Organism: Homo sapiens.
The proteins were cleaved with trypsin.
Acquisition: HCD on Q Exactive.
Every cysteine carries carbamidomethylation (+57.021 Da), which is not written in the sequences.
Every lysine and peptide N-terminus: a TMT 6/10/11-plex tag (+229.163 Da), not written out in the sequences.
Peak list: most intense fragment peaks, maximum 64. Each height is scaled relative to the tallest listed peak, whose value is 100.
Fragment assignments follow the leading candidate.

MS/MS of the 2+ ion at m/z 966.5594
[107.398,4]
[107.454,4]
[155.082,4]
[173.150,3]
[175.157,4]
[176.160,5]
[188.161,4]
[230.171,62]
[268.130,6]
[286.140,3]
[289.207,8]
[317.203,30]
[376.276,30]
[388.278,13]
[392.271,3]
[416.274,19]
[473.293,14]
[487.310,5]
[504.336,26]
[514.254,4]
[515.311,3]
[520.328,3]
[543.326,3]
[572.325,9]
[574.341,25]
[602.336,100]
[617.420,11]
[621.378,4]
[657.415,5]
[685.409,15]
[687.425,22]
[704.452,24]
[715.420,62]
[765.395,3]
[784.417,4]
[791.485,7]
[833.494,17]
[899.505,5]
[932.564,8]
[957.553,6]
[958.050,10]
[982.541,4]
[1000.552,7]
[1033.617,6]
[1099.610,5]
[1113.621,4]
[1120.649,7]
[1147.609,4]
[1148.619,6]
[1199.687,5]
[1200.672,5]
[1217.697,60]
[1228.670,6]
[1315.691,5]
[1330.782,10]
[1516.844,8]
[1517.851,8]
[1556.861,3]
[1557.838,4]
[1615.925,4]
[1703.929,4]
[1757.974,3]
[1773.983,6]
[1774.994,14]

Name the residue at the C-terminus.
The residue is lysine (K).

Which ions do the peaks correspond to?
- 230.171: cleaved tag
- 268.130: int VGE-H2O
- 286.140: int VGE
- 289.207: a_1
- 317.203: b_1
- 376.276: y_1
- 388.278: a_2
- 416.274: b_2
- 473.293: b_3
- 487.310: y_2-NH3
- 504.336: y_2
- 514.254: int PSTVE
- 574.341: a_4
- 602.336: b_4
- 617.420: y_3
- 687.425: y_4-NH3
- 704.452: y_4
- 715.420: b_5
- 833.494: y_5
- 899.505: b_7
- 932.564: y_6
- 957.553: p-H2O²⁺
- 958.050: p-NH3²⁺
- 982.541: b_8-H2O
- 1000.552: b_8
- 1033.617: y_7
- 1120.649: y_8
- 1199.687: y_9-H2O
- 1200.672: y_9-NH3
- 1217.697: y_9
- 1228.670: b_10
- 1315.691: b_11
- 1330.782: y_10
- 1516.844: y_12
- 1517.851: y_12+i
- 1615.925: y_13

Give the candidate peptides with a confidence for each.
SVGELPSTVESLQK
Conf.: 0.99

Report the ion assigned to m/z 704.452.
The ion observed at m/z 704.452 is y_4. It represents the last 4 residues (SLQK), charge 1+.

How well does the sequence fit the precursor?
The calculated value is m/z 966.5563, and the resulting error is +3.2 ppm.

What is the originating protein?
Cytoskeleton-associated protein 4 (CKAP4, Q07065), residues 492 to 505.

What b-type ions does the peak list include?
b1, b2, b3, b4, b5, b7, b8, b10 and b11.